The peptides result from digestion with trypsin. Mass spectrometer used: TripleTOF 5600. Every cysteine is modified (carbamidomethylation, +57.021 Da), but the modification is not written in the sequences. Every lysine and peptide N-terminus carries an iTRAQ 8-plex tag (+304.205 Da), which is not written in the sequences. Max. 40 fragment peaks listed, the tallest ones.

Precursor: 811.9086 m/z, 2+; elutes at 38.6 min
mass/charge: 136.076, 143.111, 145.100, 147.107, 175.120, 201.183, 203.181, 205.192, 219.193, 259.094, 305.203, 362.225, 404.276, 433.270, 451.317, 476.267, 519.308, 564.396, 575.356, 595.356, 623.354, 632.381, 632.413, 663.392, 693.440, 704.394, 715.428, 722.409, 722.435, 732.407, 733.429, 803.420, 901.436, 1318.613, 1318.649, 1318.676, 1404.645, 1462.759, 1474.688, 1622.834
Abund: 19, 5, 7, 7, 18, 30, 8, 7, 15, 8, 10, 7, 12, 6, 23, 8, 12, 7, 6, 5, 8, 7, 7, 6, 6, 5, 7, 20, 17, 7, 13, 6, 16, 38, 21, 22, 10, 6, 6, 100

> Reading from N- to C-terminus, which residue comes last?
R, arginine.

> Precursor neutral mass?
The calculation (m/z − 1.00728) × 2 returns 1621.803 Da.

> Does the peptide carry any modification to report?
Nope.

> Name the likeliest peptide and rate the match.
GNFYDFTSLVR 0.99

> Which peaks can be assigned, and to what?
175.120 = y1 +R; 575.356 = y5; 722.409 = y6 +F; 362.225 = b1 +G; 476.267 = b2 +N; 623.354 = b3 +F; 901.436 = b5 +YD; 704.394 = y6-18; 595.356 = a3; 803.420 = prec-17^2+; 1622.834 = prec; 136.076 = imm(Y)

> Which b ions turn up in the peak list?
b1, b2, b3 and b5.